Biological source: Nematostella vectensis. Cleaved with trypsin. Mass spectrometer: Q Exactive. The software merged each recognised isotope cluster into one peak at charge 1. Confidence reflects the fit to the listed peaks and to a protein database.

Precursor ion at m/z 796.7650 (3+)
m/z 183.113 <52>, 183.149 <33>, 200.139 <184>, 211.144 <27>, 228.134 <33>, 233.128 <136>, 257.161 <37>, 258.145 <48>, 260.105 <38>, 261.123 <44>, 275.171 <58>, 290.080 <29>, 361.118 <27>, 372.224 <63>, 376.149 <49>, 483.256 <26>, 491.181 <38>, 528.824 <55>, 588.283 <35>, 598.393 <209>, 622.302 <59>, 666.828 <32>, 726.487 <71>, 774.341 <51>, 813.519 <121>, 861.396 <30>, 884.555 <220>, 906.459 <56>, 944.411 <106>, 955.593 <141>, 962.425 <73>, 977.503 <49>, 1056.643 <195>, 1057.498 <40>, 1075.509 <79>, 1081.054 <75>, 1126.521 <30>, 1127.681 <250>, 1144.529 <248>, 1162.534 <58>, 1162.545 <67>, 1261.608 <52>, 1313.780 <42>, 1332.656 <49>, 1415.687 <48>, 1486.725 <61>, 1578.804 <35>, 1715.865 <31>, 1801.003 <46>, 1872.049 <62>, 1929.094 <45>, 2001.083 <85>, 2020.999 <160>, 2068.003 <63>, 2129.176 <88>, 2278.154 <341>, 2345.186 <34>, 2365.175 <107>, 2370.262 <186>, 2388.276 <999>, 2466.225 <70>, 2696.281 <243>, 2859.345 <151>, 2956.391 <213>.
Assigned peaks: b2-NH3 (211.144); y2-H2O (257.161); y2-NH3 (258.145); internal VC[+57.0215] (260.105); y2 (275.171); internal C[+57.0215]E (290.080); internal C[+57.0215]EA (361.118); y10++ (528.824); b5 (588.283); y5 (598.393); b12-H2O++ (622.302); b13++ (666.828); y6 (726.487); b7 (774.341); y7 (813.519); y8 (884.555); b9-H2O (944.411); y9 (955.593); b9 (962.425); y10 (1056.643); b10-H2O (1057.498); b10 (1075.509); y21++ (1081.054); y11 (1127.681); b11-H2O (1144.529); b11 (1162.545); b12 (1261.608); y13 (1313.780); b13 (1332.656); b14-H2O (1415.687); b15-H2O (1486.725); y18 (1801.003); y19 (1872.049); y20 (2001.083); p (2388.276)
Likeliest peptide: KVC[+57.0215]EAGESTLSVATAASKPLIQK
Estimated confidence: secure
Mods: carbamidomethylation on C3
Chemical formula: C102H178N28O35S
Precursor mass error: +0.1 ppm
Explained intensity: 59%
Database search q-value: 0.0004
From protein: Perilipin (NEMVEDRAFT_v1g237612, A7SZB9)
Taxon: Nematostella vectensis
Measured neutral mass: 2387.273 Da
Stretches of unproven order: K1-V2, G6-E7, S8-T9, P19-I21, Q22-K23